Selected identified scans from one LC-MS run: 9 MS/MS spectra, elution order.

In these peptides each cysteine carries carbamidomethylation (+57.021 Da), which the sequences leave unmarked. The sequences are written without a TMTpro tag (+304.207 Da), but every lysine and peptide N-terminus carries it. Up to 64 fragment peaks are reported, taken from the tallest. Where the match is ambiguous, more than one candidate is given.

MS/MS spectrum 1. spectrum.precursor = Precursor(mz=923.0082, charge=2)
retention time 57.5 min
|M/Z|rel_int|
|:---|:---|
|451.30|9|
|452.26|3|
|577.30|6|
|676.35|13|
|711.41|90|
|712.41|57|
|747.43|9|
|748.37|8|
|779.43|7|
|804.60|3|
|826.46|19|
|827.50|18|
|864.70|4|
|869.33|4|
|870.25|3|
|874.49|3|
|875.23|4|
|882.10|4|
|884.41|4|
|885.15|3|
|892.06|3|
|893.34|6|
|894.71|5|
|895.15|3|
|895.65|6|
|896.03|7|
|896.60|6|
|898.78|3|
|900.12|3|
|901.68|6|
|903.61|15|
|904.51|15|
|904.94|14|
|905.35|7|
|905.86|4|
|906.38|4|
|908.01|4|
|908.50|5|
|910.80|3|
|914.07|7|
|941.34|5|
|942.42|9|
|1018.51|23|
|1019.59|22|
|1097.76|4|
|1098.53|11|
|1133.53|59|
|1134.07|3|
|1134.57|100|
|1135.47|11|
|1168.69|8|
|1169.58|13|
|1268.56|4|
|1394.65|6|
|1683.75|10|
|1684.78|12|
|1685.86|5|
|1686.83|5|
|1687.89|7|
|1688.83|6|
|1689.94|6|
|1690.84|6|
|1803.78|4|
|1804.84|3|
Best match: GSQVAGVDDPYK via the M+1 peak
Chance of being right: 99%
Alternatives: nothing close
Chemical formula: C69[13C]14H132N16[15N]4O26; Cleavages seen: 7 of 11
Annotation:
- y3, 711.41
- b9, 1133.53
- b8, 1018.51
- y4, 826.46
- b7, 903.61
- b4, 676.35
- b5, 747.43
- y1, 451.30
- y8, 1168.69
- b3, 577.30
- y5, 941.34
- y1 M+1, 452.26

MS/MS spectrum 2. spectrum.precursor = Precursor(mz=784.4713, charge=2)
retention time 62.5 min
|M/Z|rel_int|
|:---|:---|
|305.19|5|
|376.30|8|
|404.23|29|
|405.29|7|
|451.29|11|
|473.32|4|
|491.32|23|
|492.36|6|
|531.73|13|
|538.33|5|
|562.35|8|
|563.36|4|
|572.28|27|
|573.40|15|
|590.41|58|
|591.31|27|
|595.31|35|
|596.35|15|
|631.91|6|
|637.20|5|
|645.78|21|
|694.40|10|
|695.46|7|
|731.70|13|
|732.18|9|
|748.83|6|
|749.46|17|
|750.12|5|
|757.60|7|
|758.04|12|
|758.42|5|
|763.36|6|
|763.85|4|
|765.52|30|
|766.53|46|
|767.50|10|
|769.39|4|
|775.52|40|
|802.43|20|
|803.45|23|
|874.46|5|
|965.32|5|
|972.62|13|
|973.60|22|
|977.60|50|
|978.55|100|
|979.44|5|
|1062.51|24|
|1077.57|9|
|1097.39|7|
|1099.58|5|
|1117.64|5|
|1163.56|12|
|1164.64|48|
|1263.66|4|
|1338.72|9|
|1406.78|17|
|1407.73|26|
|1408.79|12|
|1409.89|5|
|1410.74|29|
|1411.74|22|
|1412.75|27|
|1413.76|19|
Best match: VSVPDAVGSK via the M+1 peak
Chance of being right: 99%
Alternatives: nothing close
Chemical formula: C57[13C]14H121N13[15N]4O21; Cleavages seen: 8 of 9
Annotation:
- b3, 590.41
- y7, 977.60
- y3, 595.31
- y5, 765.52
- b1, 404.23
- b3 M+1, 591.31
- b3-H2O, 572.28
- b2, 491.32
- b5, 802.43
- y3 M+1, 596.35
- b7, 972.62
- y9, 1163.56
- y1, 451.29
- y4, 694.40
- a1, 376.30
- a3, 562.35
- b1 M+1, 405.29
- b2 M+1, 492.36
- b9-NH3, 1099.58
- y2, 538.33
- b2-H2O, 473.32

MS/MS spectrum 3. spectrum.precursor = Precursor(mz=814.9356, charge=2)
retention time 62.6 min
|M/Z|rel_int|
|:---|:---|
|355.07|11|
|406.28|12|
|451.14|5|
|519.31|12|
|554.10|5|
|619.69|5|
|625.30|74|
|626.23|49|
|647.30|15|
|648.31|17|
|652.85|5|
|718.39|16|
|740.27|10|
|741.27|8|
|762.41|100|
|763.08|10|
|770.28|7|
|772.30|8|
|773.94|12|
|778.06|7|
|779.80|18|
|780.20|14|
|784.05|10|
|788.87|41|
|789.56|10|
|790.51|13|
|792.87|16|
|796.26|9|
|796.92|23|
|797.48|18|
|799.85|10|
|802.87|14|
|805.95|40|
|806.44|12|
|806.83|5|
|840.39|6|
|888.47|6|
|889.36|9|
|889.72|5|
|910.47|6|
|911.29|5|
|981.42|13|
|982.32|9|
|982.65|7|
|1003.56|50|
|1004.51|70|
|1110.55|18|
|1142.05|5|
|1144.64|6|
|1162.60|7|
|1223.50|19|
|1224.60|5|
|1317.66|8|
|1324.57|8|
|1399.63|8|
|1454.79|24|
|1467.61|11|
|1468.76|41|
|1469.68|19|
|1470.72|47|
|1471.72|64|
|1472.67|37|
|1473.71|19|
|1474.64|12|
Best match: TLQAAVDASYER via the M+1 peak
Chance of being right: 90%
Alternatives: TLQ[+0.9840]AAVDASYER, 5%
The extra dalton could be deamidation or an isotope peak.
Chemical formula: C64[13C]7H115N17[15N]2O24; Cleavages seen: 9 of 11
Annotation for the leading candidate:
- y5, 625.30
- b7, 1003.56
- b4, 718.39
- b3, 647.30
- y9, 981.42
- b1, 406.28
- b2, 519.31
- b5, 789.56
- y6, 740.27
- y9 M+1, 982.32
- b10, 1324.57
- b5-NH3, 772.30
- b6, 888.47
- b9-NH3, 1144.64
- y8, 910.47
- y4, 554.10

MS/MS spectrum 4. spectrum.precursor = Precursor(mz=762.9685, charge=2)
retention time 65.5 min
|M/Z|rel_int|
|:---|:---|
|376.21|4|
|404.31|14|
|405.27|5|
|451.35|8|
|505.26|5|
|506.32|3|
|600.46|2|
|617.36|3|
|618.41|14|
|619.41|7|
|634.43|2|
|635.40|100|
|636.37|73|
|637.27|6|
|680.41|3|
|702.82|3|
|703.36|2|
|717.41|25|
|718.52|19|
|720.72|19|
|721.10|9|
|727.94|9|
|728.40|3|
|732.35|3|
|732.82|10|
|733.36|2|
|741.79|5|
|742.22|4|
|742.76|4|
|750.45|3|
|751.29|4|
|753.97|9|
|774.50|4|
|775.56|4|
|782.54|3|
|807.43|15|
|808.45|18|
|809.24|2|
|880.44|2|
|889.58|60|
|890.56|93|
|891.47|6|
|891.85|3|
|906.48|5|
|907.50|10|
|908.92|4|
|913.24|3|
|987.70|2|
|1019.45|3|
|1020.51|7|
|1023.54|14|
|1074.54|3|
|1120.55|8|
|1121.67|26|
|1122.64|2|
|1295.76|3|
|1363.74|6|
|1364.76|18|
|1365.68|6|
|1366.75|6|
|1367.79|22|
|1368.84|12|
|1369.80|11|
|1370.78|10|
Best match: VTLVGDPSK via the M+1 peak
Chance of being right: 99%
Alternatives: nothing close
Chemical formula: C56[13C]14H120N12[15N]4O20; Cleavages seen: 7 of 8
Annotation:
- y3, 635.40
- b6, 889.58
- b4, 717.41
- y5, 807.43
- b3, 618.41
- b1, 404.31
- y8, 1120.55
- y1, 451.35
- b3 M+1, 619.41
- y6, 906.48
- b2, 505.26
- b1 M+1, 405.27
- b5, 774.50
- y4, 750.45
- y4-H2O, 732.35
- y3-H2O, 617.36
- b3-H2O, 600.46

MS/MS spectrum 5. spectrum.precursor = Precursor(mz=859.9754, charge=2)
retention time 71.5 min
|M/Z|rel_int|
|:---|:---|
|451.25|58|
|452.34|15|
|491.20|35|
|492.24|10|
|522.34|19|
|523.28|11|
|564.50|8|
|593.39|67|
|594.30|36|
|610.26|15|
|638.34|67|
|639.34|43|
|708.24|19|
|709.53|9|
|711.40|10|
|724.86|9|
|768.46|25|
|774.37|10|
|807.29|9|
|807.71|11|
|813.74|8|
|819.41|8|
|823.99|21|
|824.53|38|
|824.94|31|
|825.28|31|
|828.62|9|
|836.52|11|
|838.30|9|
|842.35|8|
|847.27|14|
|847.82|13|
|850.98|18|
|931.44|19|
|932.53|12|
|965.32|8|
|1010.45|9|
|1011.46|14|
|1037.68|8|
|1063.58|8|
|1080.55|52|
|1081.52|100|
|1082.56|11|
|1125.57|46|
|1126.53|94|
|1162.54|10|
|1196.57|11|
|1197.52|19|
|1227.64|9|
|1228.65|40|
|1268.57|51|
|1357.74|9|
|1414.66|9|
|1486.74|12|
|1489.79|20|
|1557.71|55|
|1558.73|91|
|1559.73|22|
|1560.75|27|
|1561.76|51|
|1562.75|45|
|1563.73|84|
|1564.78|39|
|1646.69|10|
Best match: GEFPQFDAAK via the M+1 peak
Chance of being right: 95%
Alternatives: nothing close
Chemical formula: C67[13C]14H122N14[15N]4O22; Cleavages seen: 6 of 9
Annotation:
- b3, 638.34
- y3, 593.39
- y1, 451.25
- y7, 1080.55
- b7, 1125.57
- b2, 491.20
- y2, 522.34
- y1 M+1, 452.34
- a3, 610.26
- b8, 1196.57
- b2 M+1, 492.24
- b6, 1010.45
- y8, 1227.64
- y7-NH3, 1063.58

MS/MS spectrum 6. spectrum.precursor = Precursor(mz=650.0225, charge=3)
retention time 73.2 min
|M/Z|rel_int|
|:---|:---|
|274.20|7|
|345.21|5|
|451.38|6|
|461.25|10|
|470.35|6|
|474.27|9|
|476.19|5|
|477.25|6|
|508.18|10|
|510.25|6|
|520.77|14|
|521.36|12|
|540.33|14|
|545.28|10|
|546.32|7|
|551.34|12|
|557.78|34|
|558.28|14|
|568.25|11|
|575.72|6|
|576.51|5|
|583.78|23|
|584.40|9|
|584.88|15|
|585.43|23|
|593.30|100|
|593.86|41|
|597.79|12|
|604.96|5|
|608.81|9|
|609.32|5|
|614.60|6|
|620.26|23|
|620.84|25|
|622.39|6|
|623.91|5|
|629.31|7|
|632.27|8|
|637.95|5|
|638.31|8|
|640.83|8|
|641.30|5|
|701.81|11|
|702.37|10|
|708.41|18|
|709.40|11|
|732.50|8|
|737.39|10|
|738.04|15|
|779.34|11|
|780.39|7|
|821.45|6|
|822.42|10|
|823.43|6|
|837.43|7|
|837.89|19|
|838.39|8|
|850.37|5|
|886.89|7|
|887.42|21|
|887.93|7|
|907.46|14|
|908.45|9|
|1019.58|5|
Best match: VYGTTLTGAAYAEAVR via the M+1 peak
Chance of being right: 90%
Alternatives: nothing close
Chemical formula: C81[13C]7H140N20[15N]2O27; Cleavages seen: 9 of 15
Annotation:
- b10++, 620.84
- b15++, 887.42
- b14++, 837.89
- y6, 708.41
- b8-H2O++, 540.33
- y9, 907.46
- b11++, 701.81
- y6 M+1, 709.40
- y7, 779.34
- y5, 545.28
- b12++, 737.39
- y9 M+1, 908.45
- y4, 474.27
- y2, 274.20
- y3, 345.21
- y8, 850.37

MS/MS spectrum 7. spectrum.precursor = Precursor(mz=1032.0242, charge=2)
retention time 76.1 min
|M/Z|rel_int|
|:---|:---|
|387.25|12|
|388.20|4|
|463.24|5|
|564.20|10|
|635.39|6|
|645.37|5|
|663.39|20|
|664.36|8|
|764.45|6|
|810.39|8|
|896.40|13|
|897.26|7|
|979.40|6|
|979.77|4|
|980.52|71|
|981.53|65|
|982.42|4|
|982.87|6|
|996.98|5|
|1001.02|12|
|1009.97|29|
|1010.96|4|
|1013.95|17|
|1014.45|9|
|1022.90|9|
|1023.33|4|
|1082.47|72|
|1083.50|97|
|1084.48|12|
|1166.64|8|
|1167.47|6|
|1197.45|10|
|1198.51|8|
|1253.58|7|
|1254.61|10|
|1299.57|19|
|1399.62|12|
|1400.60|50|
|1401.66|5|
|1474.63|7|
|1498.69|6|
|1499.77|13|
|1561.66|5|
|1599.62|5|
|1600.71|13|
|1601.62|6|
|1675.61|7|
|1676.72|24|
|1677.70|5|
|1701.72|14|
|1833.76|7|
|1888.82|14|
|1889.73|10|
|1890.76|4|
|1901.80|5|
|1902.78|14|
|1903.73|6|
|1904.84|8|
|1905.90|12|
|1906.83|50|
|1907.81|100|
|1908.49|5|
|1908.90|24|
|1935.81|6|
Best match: GTTVTTDWSGYSDLVR via the M+1 peak
Chance of being right: 99%
Alternatives: nothing close
Chemical formula: C84[13C]7H141N21[15N]2O31; Cleavages seen: 9 of 15
Annotation:
- y9, 1082.47
- b7, 980.52
- b4, 663.39
- y8, 896.40
- y12, 1399.62
- y3, 387.25
- y10, 1197.45
- b3, 564.20
- y10 M+1, 1198.51
- b8, 1166.64
- b4 M+1, 664.36
- b13, 1675.61
- b9, 1253.58
- y8 M+1, 897.26
- y13, 1498.69
- a4, 635.39
- b5, 764.45
- b8 M+1, 1167.47
- b4-H2O, 645.37
- b2, 463.24
- y14, 1599.62
- y3 M+1, 388.20

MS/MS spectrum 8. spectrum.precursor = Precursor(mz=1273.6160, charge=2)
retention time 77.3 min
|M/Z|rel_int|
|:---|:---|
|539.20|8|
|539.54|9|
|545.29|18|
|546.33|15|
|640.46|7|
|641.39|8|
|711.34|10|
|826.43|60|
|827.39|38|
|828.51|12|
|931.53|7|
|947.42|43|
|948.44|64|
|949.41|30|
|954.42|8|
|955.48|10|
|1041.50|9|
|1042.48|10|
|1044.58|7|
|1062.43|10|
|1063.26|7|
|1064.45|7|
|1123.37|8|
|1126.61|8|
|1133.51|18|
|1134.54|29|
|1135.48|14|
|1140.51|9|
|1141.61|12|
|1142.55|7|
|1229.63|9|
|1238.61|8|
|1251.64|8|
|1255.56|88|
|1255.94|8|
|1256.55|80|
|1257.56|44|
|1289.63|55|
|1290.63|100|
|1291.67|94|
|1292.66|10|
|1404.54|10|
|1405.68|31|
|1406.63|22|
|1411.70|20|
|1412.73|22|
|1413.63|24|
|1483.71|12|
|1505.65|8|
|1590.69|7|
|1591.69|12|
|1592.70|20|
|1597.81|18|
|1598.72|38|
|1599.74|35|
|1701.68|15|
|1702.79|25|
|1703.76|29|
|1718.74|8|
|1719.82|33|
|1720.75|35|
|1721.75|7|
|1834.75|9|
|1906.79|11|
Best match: AYTADQSVDGVADTWDQELR via the M+2 peak
Chance of being right: 95%
Alternatives: nothing close
Chemical formula: C103[13C]7H167N27[15N]2O40; Cleavages seen: 12 of 19
Annotation:
- b9, 1255.56
- b5, 826.43
- y11, 1289.63
- y7, 947.42
- b5 M+1, 827.39
- b11 M+1, 1412.73
- b11, 1411.70
- b13, 1597.81
- y4, 545.29
- y9, 1133.51
- y15-NH3, 1701.68
- b4, 711.34
- y8, 1062.43
- y12, 1404.54
- b8, 1140.51
- b7, 1041.50
- b2, 539.20
- y15, 1718.74
- b9-NH3, 1238.61
- b6, 954.42
- y8-H2O, 1044.58
- b3, 640.46
- y8 M+1, 1063.26
- y14, 1590.69

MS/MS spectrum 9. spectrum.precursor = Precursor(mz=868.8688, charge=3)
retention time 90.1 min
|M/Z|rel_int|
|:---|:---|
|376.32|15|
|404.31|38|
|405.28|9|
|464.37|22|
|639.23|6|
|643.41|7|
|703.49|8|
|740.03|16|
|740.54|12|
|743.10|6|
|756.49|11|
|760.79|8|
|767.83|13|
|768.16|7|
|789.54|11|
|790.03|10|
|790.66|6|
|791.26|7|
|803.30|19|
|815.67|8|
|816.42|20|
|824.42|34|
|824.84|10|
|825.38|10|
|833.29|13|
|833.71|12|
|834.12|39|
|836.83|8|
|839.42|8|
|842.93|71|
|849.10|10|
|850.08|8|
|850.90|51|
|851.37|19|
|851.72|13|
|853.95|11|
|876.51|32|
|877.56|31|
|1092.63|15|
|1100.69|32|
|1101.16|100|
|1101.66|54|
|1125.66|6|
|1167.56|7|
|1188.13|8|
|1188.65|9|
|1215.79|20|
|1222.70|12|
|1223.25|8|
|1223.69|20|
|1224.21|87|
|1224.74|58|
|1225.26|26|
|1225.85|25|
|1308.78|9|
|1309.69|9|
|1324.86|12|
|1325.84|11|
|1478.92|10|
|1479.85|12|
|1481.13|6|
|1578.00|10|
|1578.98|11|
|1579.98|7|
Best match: VPAALNGVVGLKPTYGLVAR via the M+1 peak
Chance of being right: 90%
Alternatives: nothing close
Chemical formula: C108[13C]14H205N27[15N]4O30; Cleavages seen: 8 of 19
Annotation:
- b1, 404.31
- y19++, 1100.69
- y8, 876.51
- y11++, 740.03
- a1, 376.32
- y12++, 789.54
- y12 M+1, 1578.98
- b5, 756.49
- y12, 1578.00
- y11, 1478.92
- y9, 1308.78
- b1 M+1, 405.28
- y9 M+1, 1309.69
- y13++, 839.42
- b4, 643.41
- b11-H2O++, 639.23
- b9, 1125.66

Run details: Organism: Streptomyces formicae. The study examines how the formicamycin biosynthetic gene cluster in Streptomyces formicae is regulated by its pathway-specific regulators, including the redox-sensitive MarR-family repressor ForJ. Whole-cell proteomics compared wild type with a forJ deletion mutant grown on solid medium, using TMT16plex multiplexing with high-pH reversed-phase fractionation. Sample details: material: whole-cell biomass; medium: SFM agar; time: 5 days growth. The digesting enzyme was trypsin. Fragmentation was carried out by CID, with Orbitrap Eclipse as the instrument. Low-resolution MS/MS; allow 0.5 m/z on fragment masses.